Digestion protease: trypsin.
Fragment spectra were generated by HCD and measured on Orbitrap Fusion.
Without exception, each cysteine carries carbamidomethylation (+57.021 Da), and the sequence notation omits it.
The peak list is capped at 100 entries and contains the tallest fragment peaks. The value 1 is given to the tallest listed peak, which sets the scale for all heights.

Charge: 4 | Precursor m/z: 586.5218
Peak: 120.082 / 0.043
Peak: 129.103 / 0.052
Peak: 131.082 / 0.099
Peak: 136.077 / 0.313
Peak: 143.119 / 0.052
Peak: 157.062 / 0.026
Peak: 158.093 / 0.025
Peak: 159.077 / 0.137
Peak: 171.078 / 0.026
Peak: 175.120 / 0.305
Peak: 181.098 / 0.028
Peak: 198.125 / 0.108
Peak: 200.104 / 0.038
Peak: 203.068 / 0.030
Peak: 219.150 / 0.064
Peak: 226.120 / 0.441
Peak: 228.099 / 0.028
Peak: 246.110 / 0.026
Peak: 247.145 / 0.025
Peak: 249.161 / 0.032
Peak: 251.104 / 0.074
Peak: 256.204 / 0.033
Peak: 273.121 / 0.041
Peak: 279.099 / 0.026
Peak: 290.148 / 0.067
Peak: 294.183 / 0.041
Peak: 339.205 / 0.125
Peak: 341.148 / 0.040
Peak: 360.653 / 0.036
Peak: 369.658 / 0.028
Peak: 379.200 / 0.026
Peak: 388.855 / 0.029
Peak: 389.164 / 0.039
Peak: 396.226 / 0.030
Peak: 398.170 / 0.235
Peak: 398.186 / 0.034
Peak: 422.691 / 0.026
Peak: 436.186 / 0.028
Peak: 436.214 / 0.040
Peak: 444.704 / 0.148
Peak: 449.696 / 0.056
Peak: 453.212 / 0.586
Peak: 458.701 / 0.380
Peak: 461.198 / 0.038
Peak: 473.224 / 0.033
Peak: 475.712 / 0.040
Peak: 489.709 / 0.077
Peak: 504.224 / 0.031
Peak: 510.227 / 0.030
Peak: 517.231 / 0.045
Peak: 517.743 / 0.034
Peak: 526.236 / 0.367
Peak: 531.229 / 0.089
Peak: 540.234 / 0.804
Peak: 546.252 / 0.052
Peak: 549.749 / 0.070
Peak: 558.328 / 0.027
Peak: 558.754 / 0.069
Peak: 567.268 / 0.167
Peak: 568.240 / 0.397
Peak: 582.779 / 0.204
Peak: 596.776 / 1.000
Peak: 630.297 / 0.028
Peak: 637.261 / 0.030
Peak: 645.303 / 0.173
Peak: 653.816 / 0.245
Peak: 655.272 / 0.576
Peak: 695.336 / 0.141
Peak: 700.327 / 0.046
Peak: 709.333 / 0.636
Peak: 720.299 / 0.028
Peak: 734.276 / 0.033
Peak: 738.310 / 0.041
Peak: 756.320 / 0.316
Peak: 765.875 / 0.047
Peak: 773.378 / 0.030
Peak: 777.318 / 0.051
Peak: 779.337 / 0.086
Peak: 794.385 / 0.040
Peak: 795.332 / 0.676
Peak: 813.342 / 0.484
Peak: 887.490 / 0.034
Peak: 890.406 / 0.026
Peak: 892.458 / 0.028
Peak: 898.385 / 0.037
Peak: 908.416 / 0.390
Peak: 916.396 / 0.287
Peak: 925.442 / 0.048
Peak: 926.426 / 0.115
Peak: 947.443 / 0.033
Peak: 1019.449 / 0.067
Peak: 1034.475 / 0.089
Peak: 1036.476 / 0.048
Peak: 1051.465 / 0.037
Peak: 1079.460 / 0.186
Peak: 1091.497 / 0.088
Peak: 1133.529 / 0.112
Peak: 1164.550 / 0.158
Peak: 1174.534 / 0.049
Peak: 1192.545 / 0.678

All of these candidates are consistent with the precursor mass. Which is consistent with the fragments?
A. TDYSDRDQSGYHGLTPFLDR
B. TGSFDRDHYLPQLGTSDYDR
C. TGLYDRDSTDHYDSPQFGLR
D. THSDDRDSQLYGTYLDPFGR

B, peptide TGSFDRDHYLPQLGTSDYDR.

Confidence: 99%
Ion assignments:
- b10++, 596.776
- b9++, 540.234
- b10, 1192.545
- y7-H2O, 795.332
- b12++, 709.333
- y3, 453.212
- y5, 655.272
- y7, 813.342
- internal PQ, 226.120
- y4, 568.240
- y8-H2O, 908.416
- b8++, 458.701
- y6, 756.320
- imm(Y), 136.077
- y1, 175.120
- b8, 916.396
- y7-H2O++, 398.170
- b9, 1079.460
- b11++, 645.303
- y10-H2O++, 567.268
- a10, 1164.550
- b2, 159.077
- internal LPQ, 339.205
- y8, 926.426
- y10-H2O, 1133.529
- internal PQ-CO, 198.125
- a2, 131.082
- b9-H2O++, 531.229
- b7, 779.337
- internal DY-CO, 251.104
- y2, 290.148
- b8-H2O++, 449.696
- b10-H2O, 1174.534
- y9-H2O, 1036.476
- b13++, 765.875
- b12-H2O++, 700.327
- imm(F), 120.082
- y2-NH3, 273.121
- y6-H2O, 738.310
- b14++, 794.385
- a9, 1051.465
- b8-H2O, 898.385
- b10+++, 398.186
- b12+++, 473.224
- internal SD, 203.068
- internal PQLG, 396.226
- y5-H2O, 637.261
- b3-H2O, 228.099
- y3-NH3, 436.186
- y6-H2O++, 369.658
- internal DY, 279.099
- b3, 246.110
- y1-NH3, 158.093